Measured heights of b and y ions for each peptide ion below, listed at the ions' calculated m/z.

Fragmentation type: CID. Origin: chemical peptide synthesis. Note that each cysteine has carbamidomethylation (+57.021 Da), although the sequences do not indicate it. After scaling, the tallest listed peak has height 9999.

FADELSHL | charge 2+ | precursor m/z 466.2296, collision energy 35
219.113(3200) "b(2)"
269.161(700) "y(2)"
334.140(1200) "b(3)"
356.193(1700) "y(3)"
357.177(500) "y(6)²⁺"
400.682(1200) "b(7)²⁺"
576.266(600) "b(5)"
598.320(1400) "y(5)"
663.298(200) "b(6)"
713.346(9999) "y(6)"
784.384(1300) "y(7)"
800.357(400) "b(7)"

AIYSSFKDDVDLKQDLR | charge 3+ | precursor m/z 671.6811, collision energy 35
288.203(3401) "y(2)"
330.195(100) "y(5)²⁺"
386.737(900) "y(6)²⁺"
493.785(1100) "y(8)²⁺"
531.289(800) "y(4)"
551.299(300) "y(9)²⁺"
608.812(100) "y(10)²⁺"
659.383(400) "y(5)"
746.394(400) "y(12)²⁺"
772.468(300) "y(6)"
789.910(600) "y(13)²⁺"
833.426(1400) "y(14)²⁺"
863.420(9999) "b(15)²⁺"
887.495(200) "y(7)"
912.446(200) "b(8)"
914.957(3300) "y(15)²⁺"
1027.473(600) "b(9)"
1126.542(100) "b(10)"
1241.568(800) "b(11)"
1354.652(200) "b(12)"

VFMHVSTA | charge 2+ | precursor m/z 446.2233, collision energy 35
191.103(2037) "y(2)"
247.144(4260) "b(2)"
258.125(555) "b(4)²⁺"
278.135(741) "y(3)"
351.176(185) "b(6)²⁺"
377.203(555) "y(4)"
378.185(1296) "b(3)"
396.689(741) "y(7)²⁺"
401.699(2593) "b(7)²⁺"
514.262(741) "y(5)"
515.244(1482) "b(4)"
614.312(2221) "b(5)"
645.302(9999) "y(6)"
701.344(3703) "b(6)"
792.371(1852) "y(7)"
802.392(2221) "b(7)"

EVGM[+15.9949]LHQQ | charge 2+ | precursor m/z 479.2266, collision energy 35
147.076(816) "y(1)"
229.118(1837) "b(2)"
275.135(1428) "y(2)"
336.660(1020) "y(5)²⁺"
342.163(1224) "b(6)²⁺"
365.171(9999) "y(6)²⁺"
406.192(1632) "b(7)²⁺"
412.194(9184) "y(3)"
414.705(816) "y(7)²⁺"
433.175(612) "b(4)"
525.278(8774) "y(4)"
546.259(408) "b(5)"
683.318(408) "b(6)"
729.335(6528) "y(6)"
811.377(612) "b(7)"

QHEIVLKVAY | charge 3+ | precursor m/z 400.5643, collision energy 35
182.081(3000) "y(1)"
240.644(1800) "y(4)²⁺"
253.118(500) "y(2)"
254.629(700) "b(4)²⁺"
266.125(100) "b(2)"
297.186(2800) "y(5)²⁺"
304.164(3100) "b(5)²⁺"
346.721(3000) "y(6)²⁺"
352.187(600) "y(3)"
360.706(1100) "b(6)²⁺"
395.167(3701) "b(3)"
424.753(200) "b(7)²⁺"
474.287(400) "b(8)²⁺"
480.282(2400) "y(4)"
508.251(7099) "b(4)"
509.806(9999) "b(9)²⁺"
536.313(100) "y(9)²⁺"
593.366(8798) "y(5)"
607.320(1700) "b(5)"
692.434(800) "y(6)"
720.404(500) "b(6)"

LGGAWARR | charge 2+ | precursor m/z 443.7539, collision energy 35
171.113(2900) "b(2)"
175.119(7201) "y(1)"
228.134(3701) "b(3)"
294.672(1800) "y(4)²⁺"
299.171(1600) "b(4)"
330.190(2199) "y(5)²⁺"
331.220(1600) "y(2)"
356.698(500) "b(7)²⁺"
358.701(7001) "y(6)²⁺"
387.212(8398) "y(7)²⁺"
402.257(2600) "y(3)"
485.251(1400) "b(5)"
556.288(1400) "b(6)"
588.336(2500) "y(4)"
659.374(1400) "y(5)"
712.389(9999) "b(7)"
716.395(900) "y(6)"
773.417(1200) "y(7)"